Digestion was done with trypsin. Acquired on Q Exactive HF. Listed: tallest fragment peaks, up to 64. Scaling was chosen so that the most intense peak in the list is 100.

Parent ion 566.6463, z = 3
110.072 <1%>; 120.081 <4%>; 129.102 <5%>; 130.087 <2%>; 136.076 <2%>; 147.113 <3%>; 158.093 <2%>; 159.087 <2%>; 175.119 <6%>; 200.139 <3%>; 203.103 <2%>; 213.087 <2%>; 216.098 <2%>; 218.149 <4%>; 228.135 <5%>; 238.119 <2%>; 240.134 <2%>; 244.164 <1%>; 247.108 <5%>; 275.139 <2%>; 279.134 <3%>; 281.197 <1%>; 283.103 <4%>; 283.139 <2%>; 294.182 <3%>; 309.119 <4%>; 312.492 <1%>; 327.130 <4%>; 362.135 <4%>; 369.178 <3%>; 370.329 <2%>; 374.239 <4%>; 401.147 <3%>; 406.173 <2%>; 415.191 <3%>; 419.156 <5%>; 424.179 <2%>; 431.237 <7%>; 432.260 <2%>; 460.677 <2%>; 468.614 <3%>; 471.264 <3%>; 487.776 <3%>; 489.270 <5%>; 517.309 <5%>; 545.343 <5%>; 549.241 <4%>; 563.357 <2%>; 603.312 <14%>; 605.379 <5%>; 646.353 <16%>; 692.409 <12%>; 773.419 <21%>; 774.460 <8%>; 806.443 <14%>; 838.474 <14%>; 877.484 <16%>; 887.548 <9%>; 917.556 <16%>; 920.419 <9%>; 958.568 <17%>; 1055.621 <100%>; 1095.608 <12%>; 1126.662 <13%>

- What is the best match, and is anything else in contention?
  ETNLNAPAIKEWLAK
Est. probability: 0.99

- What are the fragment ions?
  147.113 y1; 218.149 y2; 517.309 y4; 646.353 y5; 774.460 y6; 887.548 y7; 958.568 y8; 1055.621 y9; 1126.662 y10; 129.102 y1-H2O; 130.087 y1-NH3; 200.139 y2-H2O; 213.087 b2-H2O; 327.130 b3-H2O; 203.103 a2; 216.098 internal-TN; 228.135 internal-NL; 240.134 internal-APA; 283.139 internal-NAP